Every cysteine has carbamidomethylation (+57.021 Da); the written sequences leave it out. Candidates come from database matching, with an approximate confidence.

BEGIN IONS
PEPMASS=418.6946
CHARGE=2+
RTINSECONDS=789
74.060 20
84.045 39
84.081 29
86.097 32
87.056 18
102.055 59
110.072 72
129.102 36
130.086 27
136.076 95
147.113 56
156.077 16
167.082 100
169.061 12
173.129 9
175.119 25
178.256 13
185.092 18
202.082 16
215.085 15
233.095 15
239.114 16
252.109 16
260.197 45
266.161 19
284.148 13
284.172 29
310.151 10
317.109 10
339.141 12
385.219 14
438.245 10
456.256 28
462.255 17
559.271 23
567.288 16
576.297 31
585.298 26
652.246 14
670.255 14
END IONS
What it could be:
1) EMNSDLK | very high, 98%
Elemental formula: C33H57N9O14S
Monoisotopic mass: 835.3746 Da
Precursor error: +0.1 ppm
Intensity explained: 40%
Bond coverage: 4 of 6
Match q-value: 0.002
Protein match: Small ribosomal subunit protein eS7 (RPS7, P62081)
Residues: 31-37
Termini: one end was not made by the enzyme
Order taken from the database: E1-M2, S4-D5
Peak labels: 147.113 -> y1+; 260.197 -> y2+; 462.255 -> y4+; 576.297 -> y5+; 129.102 -> y1-H2O+; 130.086 -> y1-NH3+; 559.271 -> y5-NH3+; 102.055 -> a1+; 233.095 -> a2+; 317.109 -> NSD internal; 84.045 -> Imm-E-H2O; 84.081 -> Imm-K-NH3; 86.097 -> Imm-L/I; 87.056 -> Imm-N

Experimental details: Material from Homo sapiens was analysed. The sample: material: cell lysate affinity pull-down; extract: anti-HA pull-down. The digestion used trypsin. MS/MS on Orbitrap Fusion Lumos, fragmentation by HCD.